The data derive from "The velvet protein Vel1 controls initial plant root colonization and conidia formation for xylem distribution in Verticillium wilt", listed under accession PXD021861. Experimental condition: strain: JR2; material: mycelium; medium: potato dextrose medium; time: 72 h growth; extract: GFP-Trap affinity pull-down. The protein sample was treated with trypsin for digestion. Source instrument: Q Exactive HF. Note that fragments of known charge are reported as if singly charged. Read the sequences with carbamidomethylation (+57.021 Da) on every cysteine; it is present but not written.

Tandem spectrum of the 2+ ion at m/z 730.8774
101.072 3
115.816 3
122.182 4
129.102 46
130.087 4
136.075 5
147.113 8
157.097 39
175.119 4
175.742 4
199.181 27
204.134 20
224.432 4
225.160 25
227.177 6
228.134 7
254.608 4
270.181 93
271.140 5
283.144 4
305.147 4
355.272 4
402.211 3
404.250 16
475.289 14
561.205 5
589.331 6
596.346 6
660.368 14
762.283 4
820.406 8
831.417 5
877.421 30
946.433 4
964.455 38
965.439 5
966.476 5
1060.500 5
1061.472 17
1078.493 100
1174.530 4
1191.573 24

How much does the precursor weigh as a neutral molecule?
That works out to 1459.740 Da: (m/z − 1.00728) × 2.

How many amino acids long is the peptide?
A total of 15 residues.

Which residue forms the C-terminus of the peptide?
The residue is lysine (K).

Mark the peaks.
1078.49 = y11, 270.18 = b3, 129.10 = a2, 157.10 = b2, 964.46 = y10, 877.42 = y9, 199.18 = internal LI-CO, 1191.57 = y12, 204.13 = y2, 1061.47 = y11-NH3, 404.25 = y4, 660.37 = y7, 475.29 = y5, 147.11 = y1, 820.41 = y8, 228.13 = internal IN, 589.33 = y6, 227.18 = internal LI, 946.43 = y10-H2O, 130.09 = y1-NH3

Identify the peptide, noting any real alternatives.
GVLINSGCANAVTGK (confidence 99%)

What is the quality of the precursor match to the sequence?
That is an error of -3.5 ppm, since the calculated m/z is 730.8799.

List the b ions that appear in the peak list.
b2 and b3.